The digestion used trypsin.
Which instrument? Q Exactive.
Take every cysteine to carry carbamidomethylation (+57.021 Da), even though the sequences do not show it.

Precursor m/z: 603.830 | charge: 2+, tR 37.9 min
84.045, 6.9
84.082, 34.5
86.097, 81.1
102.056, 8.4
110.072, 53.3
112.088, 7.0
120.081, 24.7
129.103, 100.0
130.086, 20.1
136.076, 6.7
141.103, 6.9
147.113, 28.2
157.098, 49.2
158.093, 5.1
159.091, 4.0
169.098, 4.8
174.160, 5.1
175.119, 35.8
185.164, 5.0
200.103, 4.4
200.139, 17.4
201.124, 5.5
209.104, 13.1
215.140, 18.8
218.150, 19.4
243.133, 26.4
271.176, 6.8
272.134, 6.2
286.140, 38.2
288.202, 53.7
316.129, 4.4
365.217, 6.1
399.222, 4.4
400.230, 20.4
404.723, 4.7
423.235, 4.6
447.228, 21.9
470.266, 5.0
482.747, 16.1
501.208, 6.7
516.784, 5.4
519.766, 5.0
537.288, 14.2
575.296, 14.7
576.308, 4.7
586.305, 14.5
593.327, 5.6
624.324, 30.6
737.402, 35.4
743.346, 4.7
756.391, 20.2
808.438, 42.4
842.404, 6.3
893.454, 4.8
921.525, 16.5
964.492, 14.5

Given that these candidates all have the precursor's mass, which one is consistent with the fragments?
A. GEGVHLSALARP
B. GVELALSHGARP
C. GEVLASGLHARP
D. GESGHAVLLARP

The peptide is GVELALSHGARP (B).

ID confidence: almost certain, 99%
Assignments:
| m/z | ion |
|---|---|
| 400.230 | y4 |
| 537.288 | y5 |
| 624.324 | y6 |
| 737.402 | y7 |
| 808.438 | y8 |
| 404.723 | y8++ |
| 921.525 | y9 |
| 157.098 | b2 |
| 286.140 | b3 |
| 399.222 | b4 |
| 470.266 | b5 |
| 516.784 | y10-H2O++ |
| 129.103 | a2 |
| 201.124 | internal LS |
| 84.045 | immonium E-H2O |
| 86.097 | immonium L/I |
| 102.056 | immonium E |
| 110.072 | immonium H |
| 112.088 | immonium R-NH3 |
Likely also present: IEAHYEVFAK (2+), giving y1 147.113, y2 218.150, b2 243.133, y3 365.217, y5 593.327, y6 756.391, b7 842.404, y7 893.454, y8 964.492